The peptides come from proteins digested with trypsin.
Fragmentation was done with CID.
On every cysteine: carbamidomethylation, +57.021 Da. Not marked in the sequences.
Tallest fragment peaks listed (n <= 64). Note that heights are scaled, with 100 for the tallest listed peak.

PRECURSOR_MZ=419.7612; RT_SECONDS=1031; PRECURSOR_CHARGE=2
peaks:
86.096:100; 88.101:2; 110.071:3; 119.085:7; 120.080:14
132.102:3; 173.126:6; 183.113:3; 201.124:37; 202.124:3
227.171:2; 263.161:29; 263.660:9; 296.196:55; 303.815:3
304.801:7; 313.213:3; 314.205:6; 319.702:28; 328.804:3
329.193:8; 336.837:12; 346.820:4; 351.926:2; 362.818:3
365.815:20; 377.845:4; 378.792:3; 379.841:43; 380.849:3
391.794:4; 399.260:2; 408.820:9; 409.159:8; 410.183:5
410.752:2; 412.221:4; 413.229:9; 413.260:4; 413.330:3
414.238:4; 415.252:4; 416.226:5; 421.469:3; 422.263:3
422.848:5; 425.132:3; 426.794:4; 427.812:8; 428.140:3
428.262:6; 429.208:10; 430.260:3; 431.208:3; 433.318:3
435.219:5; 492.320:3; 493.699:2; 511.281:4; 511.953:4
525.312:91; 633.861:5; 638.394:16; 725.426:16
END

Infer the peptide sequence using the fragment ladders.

Given a precursor m/z of 419.7612 and a charge of 2+, the neutral mass equals 837.508 Da.

With water plus a proton (19.018) as the starting point, the y ladder from the C-terminus reads:
y(n) 329.193: +310.175 = an unresolved gap
y(n) 428.262: +99.069 = V
y(n) 525.312: +97.050 = P
y(n) 638.394: +113.082 = L/I
y(n) 725.426: +87.032 = S
Spacing between the final y ion and MH+: 113.09 = L/I

b ions, from the N-terminus, starting at a proton (1.007):
b2 201.124: +200.117 = tentatively L/I + S, or T + V, order unknown
b3 314.205: +113.081 = L/I

Partial sequence: LSLPV{310.175}. Leu and Ile weigh the same, so both are written L.

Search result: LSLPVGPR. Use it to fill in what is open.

310.175 = GPR (calculated 310.175)
The peptide's calculated mass is 837.507 Da.

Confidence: very high
Labelled peaks: imm. L/I (86.096) | a2 (173.126) | b2-H2O (183.113) | b2 (201.124) | y5++ (263.161) | b3-H2O (296.196) | b3 (314.205) | y6++ (319.702) | y3 (329.193) | precursor-H2O++ (410.752) | y4 (428.262) | b5-H2O (492.320) | y5 (525.312) | y6 (638.394) | y7 (725.426)